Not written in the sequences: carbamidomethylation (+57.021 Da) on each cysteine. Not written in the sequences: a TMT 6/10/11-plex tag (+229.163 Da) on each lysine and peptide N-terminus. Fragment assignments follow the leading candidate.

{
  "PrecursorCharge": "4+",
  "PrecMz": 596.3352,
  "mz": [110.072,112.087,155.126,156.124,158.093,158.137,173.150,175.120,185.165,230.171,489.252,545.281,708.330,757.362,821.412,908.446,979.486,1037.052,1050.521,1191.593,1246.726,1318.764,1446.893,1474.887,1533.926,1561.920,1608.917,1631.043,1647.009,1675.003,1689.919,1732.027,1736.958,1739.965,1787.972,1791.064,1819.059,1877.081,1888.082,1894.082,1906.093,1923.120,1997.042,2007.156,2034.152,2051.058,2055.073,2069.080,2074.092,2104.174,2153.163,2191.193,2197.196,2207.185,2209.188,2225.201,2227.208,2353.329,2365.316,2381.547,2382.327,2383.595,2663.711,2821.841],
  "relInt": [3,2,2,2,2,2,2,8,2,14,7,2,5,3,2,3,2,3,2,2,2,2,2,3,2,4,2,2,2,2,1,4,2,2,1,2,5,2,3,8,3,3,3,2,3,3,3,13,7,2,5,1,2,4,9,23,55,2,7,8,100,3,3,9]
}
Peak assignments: 112.087 -> imm R-17, 158.093 -> y1-17, 175.120 -> y1, 230.171 -> whole tag, 489.252 -> b3, 708.330 -> y7, 821.412 -> y8, 908.446 -> y9, 979.486 -> y10, 1050.521 -> y11, 1446.893 -> a8, 1474.887 -> b8, 1533.926 -> a9, 1561.920 -> b9, 1647.009 -> a10, 1675.003 -> b10, 1732.027 -> b11, 1791.064 -> a12, 1819.059 -> b12, 1888.082 -> b13-18, 1894.082 -> y14, 1906.093 -> b13, 2034.152 -> b14, 2104.174 -> b15-17, 2191.193 -> b16-17, 2382.327 -> parent
Interpretation: GSDEKKAASLGSSQSSR
Confidence: 99%
Other possibilities: none close
Mods: only the fixed ones; Calculated monoisotopic mass: 2381.3119 Da; Mass error: -0.1 ppm; Explained intensity: 49%; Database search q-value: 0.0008; Species: Homo sapiens; Stretches of unproven order: G1-D3, E4-K6

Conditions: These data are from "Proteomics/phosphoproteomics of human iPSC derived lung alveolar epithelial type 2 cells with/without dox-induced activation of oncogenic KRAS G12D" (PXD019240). organism=Homo sapiens. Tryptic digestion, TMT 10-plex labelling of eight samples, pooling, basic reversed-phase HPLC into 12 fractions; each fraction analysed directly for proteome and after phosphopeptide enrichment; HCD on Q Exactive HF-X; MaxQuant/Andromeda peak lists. Conditions of this sample: strain: iPSC line with NKX2-1 GFP and SFTPC tdTomato reporters; material: iPSC-derived alveolar epithelial type 2 cells; genotype: doxycycline-inducible KRAS G12D in AAVS1; extract: whole proteome; tmt mix: doxycycline vs vehicle. Protein cleavage by trypsin. For these measurements the instrument was Q Exactive HF-X. Processing: isotope clusters collapsed and converted to charge 1; other peaks left as measured.